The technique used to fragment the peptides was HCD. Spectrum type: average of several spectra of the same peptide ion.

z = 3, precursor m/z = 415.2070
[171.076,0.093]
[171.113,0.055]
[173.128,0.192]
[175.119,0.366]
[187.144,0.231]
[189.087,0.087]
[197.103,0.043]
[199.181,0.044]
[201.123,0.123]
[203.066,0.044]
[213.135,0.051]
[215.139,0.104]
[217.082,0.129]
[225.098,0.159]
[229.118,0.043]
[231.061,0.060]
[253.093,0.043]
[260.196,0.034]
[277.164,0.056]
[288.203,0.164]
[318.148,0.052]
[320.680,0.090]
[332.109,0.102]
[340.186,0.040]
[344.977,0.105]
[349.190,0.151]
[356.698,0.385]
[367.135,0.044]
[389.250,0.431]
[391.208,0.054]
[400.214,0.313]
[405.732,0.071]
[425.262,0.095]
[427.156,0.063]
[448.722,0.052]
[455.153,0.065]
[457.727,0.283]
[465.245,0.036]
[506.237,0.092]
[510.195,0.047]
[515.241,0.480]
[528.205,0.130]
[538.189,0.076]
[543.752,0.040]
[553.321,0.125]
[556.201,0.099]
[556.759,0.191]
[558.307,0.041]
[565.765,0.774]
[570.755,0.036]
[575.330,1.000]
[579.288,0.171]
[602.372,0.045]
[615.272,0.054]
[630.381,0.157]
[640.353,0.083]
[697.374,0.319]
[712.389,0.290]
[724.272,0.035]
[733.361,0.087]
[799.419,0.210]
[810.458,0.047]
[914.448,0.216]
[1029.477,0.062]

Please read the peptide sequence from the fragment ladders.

Converting the precursor at m/z 415.2070 (3+) to neutral mass gives 1242.599 Da.

y series from the C-terminal end, starting value H2O + H+ (19.018):
y1 175.119: +156.101 = R
y2 288.203: +113.084 = L/I
y3 389.250: +101.047 = T
y4 575.330: +186.080 = W
y5 712.389: +137.059 = H
y6 799.419: +87.030 = S
y7 914.448: +115.029 = D
y8 1029.477: +115.029 = D
Intact peptide (MH+) less the final y ion: 214.13 = a gap that fits L/I + T (order open)

Putting the steps together: [214.13]DDSHWTLR. This is not a full sequence. L stands for leucine or isoleucine, which have the same mass.

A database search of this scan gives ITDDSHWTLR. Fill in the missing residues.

IT weighs 214.132, for the gap of 214.13.
The peptide's calculated mass is 1242.599 Da.

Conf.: 0.99
Identified fragments: 575.330: y4, 565.765: y9++, 515.241: y8++, 389.250: y3, 356.698: y5++, 175.119: y1, 400.214: y6++, 712.389: y5, 457.727: y7++, 187.144: a2, 914.448: y7, 799.419: y6, 556.759: y9-H2O++, 288.203: y2, 225.098: internal-SH, 217.082: internal-TD, 215.139: b2, 332.109: internal-TDD, 506.237: y8-H2O++, 189.087: internal-TD-CO, 455.153: internal-DDSH, 1029.477: y8, 231.061: internal-DD, 391.208: y6-H2O++, 448.722: y7-H2O++, 203.066: internal-DS, 197.103: internal-SH-CO, 558.307: y4-NH3